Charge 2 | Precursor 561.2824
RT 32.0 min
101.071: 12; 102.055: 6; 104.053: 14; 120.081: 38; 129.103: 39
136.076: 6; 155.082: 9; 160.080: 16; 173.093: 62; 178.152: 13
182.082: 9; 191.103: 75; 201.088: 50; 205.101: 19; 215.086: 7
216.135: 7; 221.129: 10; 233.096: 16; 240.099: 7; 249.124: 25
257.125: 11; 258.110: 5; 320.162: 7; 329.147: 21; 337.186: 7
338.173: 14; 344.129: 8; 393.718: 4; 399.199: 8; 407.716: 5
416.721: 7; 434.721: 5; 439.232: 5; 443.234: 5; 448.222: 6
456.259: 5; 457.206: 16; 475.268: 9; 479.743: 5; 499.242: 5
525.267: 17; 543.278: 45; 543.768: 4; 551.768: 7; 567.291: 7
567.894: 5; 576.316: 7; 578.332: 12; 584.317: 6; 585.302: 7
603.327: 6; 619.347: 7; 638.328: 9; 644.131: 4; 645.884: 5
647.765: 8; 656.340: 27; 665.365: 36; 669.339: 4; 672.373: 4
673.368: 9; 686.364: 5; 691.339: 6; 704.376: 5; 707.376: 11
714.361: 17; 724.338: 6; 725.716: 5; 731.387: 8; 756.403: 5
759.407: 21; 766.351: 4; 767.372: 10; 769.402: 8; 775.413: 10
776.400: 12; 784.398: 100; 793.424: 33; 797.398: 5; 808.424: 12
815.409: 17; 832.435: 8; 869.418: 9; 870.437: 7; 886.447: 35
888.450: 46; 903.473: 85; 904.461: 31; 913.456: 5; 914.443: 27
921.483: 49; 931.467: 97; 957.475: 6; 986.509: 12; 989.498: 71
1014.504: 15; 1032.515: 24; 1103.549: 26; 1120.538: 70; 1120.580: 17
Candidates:
  AEQQKAQFTA (almost certain, 99%)
PTMs: none | Mass error: -0.9 ppm | Intensity explained: 55% | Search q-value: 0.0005 | Source protein: Mitochondrial import inner membrane translocase subunit Tim8 B (TIMM8B, Q9Y5J9) | Residues: 18-27 | Neutral mass: 1120.550 Da | Order taken from the database: A1-E2
Peaks accounted for: 101.071 [Q immonium] | 102.055 [E immonium] | 120.081 [F immonium] | 173.093 [a2] | 191.103 [y2] | 201.088 [b2] | 221.129 [int(FT-CO)] | 240.099 [int(EQ-H2O)] | 249.124 [int(FT)] | 257.125 [int(QQ)] | 258.110 [int(EQ)] | 320.162 [y3-H2O] | 329.147 [b3] | 338.173 [y3] | 448.222 [y4-H2O] | 456.259 [int(QQKA)] | 457.206 [b4] | 475.268 [int(KAQF)] | 567.291 [b5-H2O] | 585.302 [b5] | 638.328 [b6-H2O] | 656.340 [b6] | 665.365 [y6] | 756.403 [a7] | 767.372 [b7-NH3] | 775.413 [y7-H2O] | 776.400 [y7-NH3] | 784.398 [b7] | 793.424 [y7] | 903.473 [y8-H2O] | 904.461 [y8-NH3] | 913.456 [b8-H2O] | 914.443 [b8-NH3] | 921.483 [y8] | 931.467 [b8] | 1014.504 [b9-H2O] | 1032.515 [b9]
Likely also present: MTESKFSKY, 2+, precursor 560.77. Ions: 182.082 [y1] | 233.096 [b2] | 672.373 [y5] | 724.338 [b6] | 759.407 [y6] | 888.450 [y7] | 989.498 [y8]

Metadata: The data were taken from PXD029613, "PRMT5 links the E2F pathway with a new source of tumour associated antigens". The sample is from Homo sapiens. Sample details: strain: HCT116; material: colon cancer cells. These are peptides measured without any protease digest. These spectra were measured on Orbitrap Fusion Lumos.